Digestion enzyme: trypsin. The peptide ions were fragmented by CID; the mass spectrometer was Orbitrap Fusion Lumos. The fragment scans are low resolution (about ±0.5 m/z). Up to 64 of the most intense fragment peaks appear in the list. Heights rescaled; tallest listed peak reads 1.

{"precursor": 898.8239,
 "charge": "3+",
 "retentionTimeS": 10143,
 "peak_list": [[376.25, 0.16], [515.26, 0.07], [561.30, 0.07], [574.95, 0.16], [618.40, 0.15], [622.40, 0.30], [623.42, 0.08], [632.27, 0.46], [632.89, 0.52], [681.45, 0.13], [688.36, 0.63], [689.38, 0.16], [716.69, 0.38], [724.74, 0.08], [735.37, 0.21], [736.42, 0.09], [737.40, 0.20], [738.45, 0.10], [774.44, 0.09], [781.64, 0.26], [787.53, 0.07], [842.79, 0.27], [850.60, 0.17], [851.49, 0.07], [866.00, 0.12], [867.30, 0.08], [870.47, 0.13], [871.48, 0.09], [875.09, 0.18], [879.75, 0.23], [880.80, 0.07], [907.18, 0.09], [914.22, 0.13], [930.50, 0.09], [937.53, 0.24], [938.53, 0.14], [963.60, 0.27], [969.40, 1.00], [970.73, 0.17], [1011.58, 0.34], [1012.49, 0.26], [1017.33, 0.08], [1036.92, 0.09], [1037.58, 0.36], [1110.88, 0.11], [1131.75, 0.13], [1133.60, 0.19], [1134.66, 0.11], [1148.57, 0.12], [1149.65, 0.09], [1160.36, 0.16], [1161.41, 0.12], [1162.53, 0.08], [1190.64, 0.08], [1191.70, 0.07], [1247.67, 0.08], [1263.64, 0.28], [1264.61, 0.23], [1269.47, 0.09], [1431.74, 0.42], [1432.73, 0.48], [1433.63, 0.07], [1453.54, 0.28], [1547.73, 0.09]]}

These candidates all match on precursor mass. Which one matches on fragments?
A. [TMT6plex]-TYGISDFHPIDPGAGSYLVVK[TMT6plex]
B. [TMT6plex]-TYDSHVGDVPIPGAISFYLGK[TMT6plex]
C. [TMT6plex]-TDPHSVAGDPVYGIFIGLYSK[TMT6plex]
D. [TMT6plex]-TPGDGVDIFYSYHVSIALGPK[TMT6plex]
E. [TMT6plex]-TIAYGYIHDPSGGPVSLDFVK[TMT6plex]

E, which is [TMT6plex]-TIAYGYIHDPSGGPVSLDFVK[TMT6plex]. Count of matched b and y ions: 10 for A, 3 for B, 7 for C, 6 for D and 24 for E.

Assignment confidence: 0.99
Fragment ions: 376.25 y1 +K[TMT6plex], 622.40 y3 +FV, 737.40 y4 +D, 850.60 y5 +L, 937.53 y6 +S, 1133.60 y8 +PV, 1190.64 y9 +G, 1247.67 y10 +G, 1431.74 y12 +PS, 716.69 y12++, 842.79 y14++ +HD, 515.26 b3 +[TMT6plex]-TIA, 735.37 b5 +YG, 1011.58 b7 +YI, 1148.57 b8 +H, 574.95 b8++, 1263.64 b9 +D, 632.27 b9++, 724.74 b11++ +PS, 781.64 b13++ +GG, 879.75 b15++ +PV, 1036.92 b18++ +SLD, 1110.88 b19++ +F, 1160.36 b20++ +V, 970.73 b17-H2O++, 870.47 a6 or b15-H2O++, 623.42 y3 isotope, 736.42 b5 isotope, 738.45 y4 isotope, 851.49 y5 isotope, 938.53 y6 isotope, 1012.49 b7 isotope, 1134.66 y8 isotope, 1149.65 b8 isotope, 1191.70 y9 isotope, 1264.61 b9 isotope